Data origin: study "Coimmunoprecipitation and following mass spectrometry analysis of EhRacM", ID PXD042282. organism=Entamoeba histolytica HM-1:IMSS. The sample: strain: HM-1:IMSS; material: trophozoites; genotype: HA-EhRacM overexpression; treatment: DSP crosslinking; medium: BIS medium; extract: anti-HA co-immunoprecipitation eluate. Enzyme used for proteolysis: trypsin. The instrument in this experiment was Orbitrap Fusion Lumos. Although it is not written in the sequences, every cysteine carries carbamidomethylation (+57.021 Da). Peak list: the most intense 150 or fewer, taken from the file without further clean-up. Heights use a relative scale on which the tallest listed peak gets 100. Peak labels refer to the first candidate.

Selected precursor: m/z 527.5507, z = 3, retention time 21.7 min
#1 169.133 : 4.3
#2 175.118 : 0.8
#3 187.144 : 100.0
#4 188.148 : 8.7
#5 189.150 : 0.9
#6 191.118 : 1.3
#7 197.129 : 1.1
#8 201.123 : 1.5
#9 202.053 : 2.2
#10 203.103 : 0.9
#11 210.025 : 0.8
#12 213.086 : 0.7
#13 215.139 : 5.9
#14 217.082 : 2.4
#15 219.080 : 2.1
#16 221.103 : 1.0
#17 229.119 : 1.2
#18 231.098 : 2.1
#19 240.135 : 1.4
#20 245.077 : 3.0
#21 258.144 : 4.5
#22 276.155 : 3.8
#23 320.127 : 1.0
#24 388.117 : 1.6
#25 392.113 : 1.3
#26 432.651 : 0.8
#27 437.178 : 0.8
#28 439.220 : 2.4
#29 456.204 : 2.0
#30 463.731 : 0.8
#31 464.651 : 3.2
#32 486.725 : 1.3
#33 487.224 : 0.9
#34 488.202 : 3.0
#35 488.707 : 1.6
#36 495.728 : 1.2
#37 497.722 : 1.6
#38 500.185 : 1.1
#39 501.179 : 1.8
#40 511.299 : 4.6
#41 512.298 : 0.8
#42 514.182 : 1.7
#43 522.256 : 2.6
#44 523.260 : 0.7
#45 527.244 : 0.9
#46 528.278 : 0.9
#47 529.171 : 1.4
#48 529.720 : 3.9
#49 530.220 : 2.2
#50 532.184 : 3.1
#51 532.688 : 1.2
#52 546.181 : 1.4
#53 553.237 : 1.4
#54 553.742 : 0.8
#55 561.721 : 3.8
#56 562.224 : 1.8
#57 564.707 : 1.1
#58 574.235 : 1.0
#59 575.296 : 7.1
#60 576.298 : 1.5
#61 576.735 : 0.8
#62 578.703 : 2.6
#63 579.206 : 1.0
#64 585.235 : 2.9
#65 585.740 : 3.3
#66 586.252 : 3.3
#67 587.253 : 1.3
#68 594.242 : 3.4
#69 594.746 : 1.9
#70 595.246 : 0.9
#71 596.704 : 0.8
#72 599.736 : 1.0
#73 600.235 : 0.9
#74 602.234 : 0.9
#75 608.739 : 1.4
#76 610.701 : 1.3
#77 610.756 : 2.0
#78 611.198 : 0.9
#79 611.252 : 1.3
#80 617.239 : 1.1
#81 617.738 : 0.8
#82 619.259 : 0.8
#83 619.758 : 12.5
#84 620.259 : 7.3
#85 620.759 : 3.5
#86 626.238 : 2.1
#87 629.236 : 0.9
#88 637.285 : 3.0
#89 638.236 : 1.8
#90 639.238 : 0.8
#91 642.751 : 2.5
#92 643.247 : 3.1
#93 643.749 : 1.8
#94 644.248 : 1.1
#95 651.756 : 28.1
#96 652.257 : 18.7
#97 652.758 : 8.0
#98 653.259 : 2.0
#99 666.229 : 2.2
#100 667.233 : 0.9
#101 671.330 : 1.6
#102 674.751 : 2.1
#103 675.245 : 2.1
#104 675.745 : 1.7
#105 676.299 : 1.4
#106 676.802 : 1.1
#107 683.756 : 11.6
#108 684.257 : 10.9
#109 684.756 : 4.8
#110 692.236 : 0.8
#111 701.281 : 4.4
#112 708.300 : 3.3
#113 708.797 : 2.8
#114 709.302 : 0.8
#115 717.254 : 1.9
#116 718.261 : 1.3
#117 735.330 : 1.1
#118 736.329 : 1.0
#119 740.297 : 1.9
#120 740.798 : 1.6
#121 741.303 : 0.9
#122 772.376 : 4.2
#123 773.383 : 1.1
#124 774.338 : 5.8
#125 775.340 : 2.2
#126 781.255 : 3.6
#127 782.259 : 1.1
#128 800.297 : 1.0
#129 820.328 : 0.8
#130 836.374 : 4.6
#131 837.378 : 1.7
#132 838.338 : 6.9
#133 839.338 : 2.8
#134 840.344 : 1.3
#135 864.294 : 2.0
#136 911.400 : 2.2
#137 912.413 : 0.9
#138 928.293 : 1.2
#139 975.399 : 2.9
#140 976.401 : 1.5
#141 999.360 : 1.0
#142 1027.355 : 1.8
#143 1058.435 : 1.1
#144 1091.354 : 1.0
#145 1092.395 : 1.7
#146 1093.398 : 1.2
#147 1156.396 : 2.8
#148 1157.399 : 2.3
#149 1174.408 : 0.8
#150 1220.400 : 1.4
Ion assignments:
y2: 276.155
y3: 439.220
y4: 586.252
y5: 701.281
y6: 838.338
y7: 975.399
y7(2+): 488.202
y8(2+): 561.721
y9(2+): 626.238
y10(2+): 683.756
y11(2+): 740.297
b2: 215.139
y2-H2O: 258.144
y4-CH4SO: 522.256
y5-CH4SO: 637.285
y6-CH4SO: 774.338
y6-H2O: 820.328
y7-CH4SO: 911.400
y7-CH4SO(2+): 456.204
y8-CH4SO: 1058.435
y8-CH4SO(2+): 529.720
y9-CH4SO(2+): 594.242
y9-H2O(2+): 617.239
y10-CH4SO(2+): 651.756
y10-H2O(2+): 674.751
y10-NH3(2+): 675.245
y11-CH4SO(2+): 708.300
b2-H2O: 197.129
a2: 187.144
int(ID-CO): 201.123
int(DE-CO): 217.082
int(ID): 229.119
int(DE): 245.077
int(DEM(+15.99)): 392.113
int(DEM(+15.99)H): 529.171
a2 isotope: 188.148
a2 2nd isotope: 189.150
y7(2+) isotope: 488.707
y4-CH4SO isotope: 523.260
y8-CH4SO(2+) isotope: 530.220
y8(2+) isotope: 562.224
y4 isotope: 587.253
y9-CH4SO(2+) isotope: 594.746
y9-CH4SO(2+) 2nd isotope: 595.246
y9-H2O(2+) isotope: 617.738
y10-CH4SO(2+) isotope: 652.257
y10-CH4SO(2+) 2nd isotope: 652.758
y10-CH4SO(2+) 3rd isotope: 653.259
y10-NH3(2+) isotope: 675.745
y10(2+) isotope: 684.257
y10(2+) 2nd isotope: 684.756
y11-CH4SO(2+) isotope: 708.797
y11-CH4SO(2+) 2nd isotope: 709.302
y11(2+) isotope: 740.798
y11(2+) 2nd isotope: 741.303
y6-CH4SO isotope: 775.340
y6 isotope: 839.338
y6 2nd isotope: 840.344
y7 isotope: 976.401
Likeliest peptide: TIDEM(+15.99)HHDM(+15.99)YEK
Match confidence: almost certain
Alternative assignments: nothing close
Formula: C65H97N17O25S2
Theoretical neutral mass: 1579.6283 Da
Precursor mass error: +1.2 ppm
Explained intensity: 65%
Protein's organism: Entamoeba histolytica
Order taken from the database: E11-K12